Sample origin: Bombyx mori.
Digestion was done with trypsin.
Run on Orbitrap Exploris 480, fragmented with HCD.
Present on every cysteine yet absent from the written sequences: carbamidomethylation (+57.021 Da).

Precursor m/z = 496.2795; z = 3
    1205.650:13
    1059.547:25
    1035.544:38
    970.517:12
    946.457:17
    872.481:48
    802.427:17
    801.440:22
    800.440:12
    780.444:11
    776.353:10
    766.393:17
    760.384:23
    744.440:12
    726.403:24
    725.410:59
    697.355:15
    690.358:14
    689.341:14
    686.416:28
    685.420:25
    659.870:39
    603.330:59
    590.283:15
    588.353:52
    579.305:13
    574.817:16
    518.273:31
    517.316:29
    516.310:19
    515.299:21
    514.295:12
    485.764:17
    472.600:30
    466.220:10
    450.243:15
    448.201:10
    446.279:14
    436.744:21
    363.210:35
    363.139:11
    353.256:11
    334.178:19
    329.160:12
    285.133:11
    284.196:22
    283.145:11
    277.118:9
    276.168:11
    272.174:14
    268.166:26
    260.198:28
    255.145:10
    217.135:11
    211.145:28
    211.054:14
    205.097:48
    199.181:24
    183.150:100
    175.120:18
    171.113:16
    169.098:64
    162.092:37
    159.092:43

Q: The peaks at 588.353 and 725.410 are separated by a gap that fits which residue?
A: The distance between the peaks is 137.057, which fits the residue mass of histidine (H), 137.059.

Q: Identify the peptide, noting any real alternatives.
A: APLGLYFHAAWLK
Confidence: 99%

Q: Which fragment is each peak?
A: 159.092 is W immonium, 169.098 is b2, 171.113 is int. LG, 183.150 is int. PL-CO, 211.145 is int. PL, 260.198 is y2, 268.166 is int. PLG, 284.196 is int. LGL, 285.133 is int. FH, 329.160 is int. AAW, 334.178 is int. GLY, 363.210 is y6^2, 436.744 is y7^2, 446.279 is y3, 448.201 is int. YFH, 450.243 is b8^2, 466.220 is int. HAAW, 472.600 is y12^3, 485.764 is b9^2, 517.316 is y4, 518.273 is y8^2, 574.817 is y9^2, 588.353 is y5, 603.330 is y10^2, 659.870 is y11^2, 725.410 is y6, 872.481 is y7, 970.517 is b9, 1035.544 is y8, 1205.650 is y10